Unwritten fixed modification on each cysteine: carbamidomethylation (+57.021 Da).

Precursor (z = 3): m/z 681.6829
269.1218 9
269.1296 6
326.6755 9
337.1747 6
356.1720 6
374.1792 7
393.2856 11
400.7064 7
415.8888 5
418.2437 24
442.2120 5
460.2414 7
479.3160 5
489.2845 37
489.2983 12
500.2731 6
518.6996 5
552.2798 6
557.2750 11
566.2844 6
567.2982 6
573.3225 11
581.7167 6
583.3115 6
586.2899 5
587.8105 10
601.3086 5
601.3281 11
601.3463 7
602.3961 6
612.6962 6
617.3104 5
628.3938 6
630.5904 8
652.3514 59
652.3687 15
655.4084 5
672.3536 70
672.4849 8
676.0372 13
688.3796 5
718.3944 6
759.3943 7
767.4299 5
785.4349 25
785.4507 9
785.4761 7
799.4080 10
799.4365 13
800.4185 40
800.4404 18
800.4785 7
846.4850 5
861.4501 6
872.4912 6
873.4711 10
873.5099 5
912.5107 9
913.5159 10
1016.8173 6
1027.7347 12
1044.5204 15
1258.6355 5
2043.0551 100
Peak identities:
418.2437: y(3)
489.2845: y(4)
652.3514: y(5)
326.6755: y(5)²⁺
799.4080: y(6)
912.5107: y(7)
500.2731: y(8)²⁺
586.2899: y(10)²⁺
1258.6355: y(11)
601.3086: b(5)
672.3536: b(6)
785.4349: b(7)
1044.5204: b(10)
566.2844: b(11)²⁺
269.1218: b(2)-NH3
583.3115: b(5)-H2O
767.4299: b(7)-H2O
557.2750: b(11)-H2O²⁺
573.3225: a(5)
2043.0551: p
913.5159: y(7) M+1
Assignment: ERPAFALSGDSLFYAKDR
Estimated probability: 99%
Other contenders: none
Modifications: none
Formula: C92H139N25O28
Theoretical neutral mass: 2042.0221 Da
Precursor error: +2.3 ppm
Cleavages seen: 10 of 17
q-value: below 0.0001

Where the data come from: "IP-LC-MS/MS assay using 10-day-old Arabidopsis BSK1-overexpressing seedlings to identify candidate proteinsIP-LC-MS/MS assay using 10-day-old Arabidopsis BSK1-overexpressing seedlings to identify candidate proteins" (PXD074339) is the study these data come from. organism=Arabidopsis thaliana. Experimental condition: material: seedlings; time: 10 days; extract: anti-GFP immunoprecipitation. Enzymatic digestion was performed using trypsin. Mass spectrometer: timsTOF Pro. Fragmentation method: CID.